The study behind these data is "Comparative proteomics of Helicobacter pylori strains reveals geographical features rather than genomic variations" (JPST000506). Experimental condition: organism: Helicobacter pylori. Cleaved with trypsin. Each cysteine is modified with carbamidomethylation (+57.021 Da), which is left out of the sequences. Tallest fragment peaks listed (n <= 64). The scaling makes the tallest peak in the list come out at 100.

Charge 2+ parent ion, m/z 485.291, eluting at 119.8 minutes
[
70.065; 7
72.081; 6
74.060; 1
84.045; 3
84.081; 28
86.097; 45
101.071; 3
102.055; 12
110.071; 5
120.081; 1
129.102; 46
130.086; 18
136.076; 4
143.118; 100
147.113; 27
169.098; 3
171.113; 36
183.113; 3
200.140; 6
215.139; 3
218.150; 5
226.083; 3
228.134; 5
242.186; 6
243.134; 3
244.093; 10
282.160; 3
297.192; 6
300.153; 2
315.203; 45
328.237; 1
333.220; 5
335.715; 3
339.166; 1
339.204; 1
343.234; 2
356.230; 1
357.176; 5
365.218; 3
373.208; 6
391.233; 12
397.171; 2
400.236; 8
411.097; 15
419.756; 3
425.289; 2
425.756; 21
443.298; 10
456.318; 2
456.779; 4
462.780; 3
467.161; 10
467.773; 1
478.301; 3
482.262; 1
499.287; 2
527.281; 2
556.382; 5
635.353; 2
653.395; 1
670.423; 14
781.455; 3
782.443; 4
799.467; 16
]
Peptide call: GLENLKPAK (99%)
Bond coverage: 8 of 8 | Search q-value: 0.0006 | Protein's organism: Helicobacter pylori | Measured neutral mass: 968.567 Da | Stretches of unproven order: none
Labelled peaks:
70.07 imm P
84.05 imm E-H2O
84.08 imm K-NH3
86.10 imm L/I
102.06 imm E
129.10 y1-H2O
130.09 y1-NH3
143.12 a2
147.11 y1
169.10 int PA
171.11 b2
200.14 y2-H2O
215.14 int LE-CO
218.15 y2
226.08 int EN-H2O
228.13 int NL
242.19 int LK
243.13 int LE
244.09 int EN
297.19 y3-H2O
300.15 b3
315.20 y3
335.72 y6^2
339.17 int LEN-H2O
356.23 int NLK
357.18 int LEN
391.23 y7-H2O^2
397.17 b4-NH3
400.24 y7^2
425.29 y4-H2O
443.30 y4
456.78 y8^2
499.29 a5
527.28 b5
556.38 y5
653.40 y6-NH3
670.42 y6
781.46 y7-H2O
782.44 y7-NH3
799.47 y7